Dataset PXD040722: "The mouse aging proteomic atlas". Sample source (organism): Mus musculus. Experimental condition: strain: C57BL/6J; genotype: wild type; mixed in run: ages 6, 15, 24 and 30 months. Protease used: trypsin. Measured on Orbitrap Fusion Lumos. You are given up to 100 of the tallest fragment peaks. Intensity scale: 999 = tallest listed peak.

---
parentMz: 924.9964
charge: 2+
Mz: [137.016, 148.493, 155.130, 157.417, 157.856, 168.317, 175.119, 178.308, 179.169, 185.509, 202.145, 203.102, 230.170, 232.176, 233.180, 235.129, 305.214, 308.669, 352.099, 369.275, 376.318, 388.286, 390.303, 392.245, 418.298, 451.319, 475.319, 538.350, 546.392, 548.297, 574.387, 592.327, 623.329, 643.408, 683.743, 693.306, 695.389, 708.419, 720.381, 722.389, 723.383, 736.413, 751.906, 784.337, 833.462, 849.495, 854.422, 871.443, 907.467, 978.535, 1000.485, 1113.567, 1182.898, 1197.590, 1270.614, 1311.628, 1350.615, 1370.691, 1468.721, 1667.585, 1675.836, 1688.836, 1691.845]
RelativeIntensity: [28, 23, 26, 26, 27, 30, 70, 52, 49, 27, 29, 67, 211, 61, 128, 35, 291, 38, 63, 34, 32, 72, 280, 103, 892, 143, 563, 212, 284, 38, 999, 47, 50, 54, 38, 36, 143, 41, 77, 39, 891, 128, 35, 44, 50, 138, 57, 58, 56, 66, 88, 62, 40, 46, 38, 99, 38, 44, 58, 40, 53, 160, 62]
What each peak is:
451.319 y1 +K[TMTpro]
538.350 y2 +S
871.443 y4 +W[Dioxidation]D
1000.485 y5 +E
1113.567 y6 +L
1370.691 y9 +SGL
392.245 b1 +[TMTpro]-S
623.329 b4 +SSG
736.413 b5 +L
849.495 b6 +L
978.535 b7 +E
1311.628 b9 +W[Dioxidation]D
854.422 y4-NH3
548.297 b3-H2O
708.419 a5
305.214 intact tag
Ranking:
* [TMTpro]-SSSGLLEW[Dioxidation]DSK[TMTpro] (very likely)
PTMs: a TMTpro tag on the N-terminus, dioxidation on W8 and a TMTpro tag on K11
Elemental formula: C68[13C]14H131N15[15N]4O28
Calculated mass: 1847.9762 Da
Explained intensity: 21%
Cleavages seen: 8 of 10
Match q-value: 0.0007
Protein match: Heterogeneous nuclear ribonucleoprotein L (Hnrnpl, Q8R081)
Protein positions: 539-549
Precursor neutral mass: 1847.978 Da
Order not shown by the fragments: S3-G4, W8-D9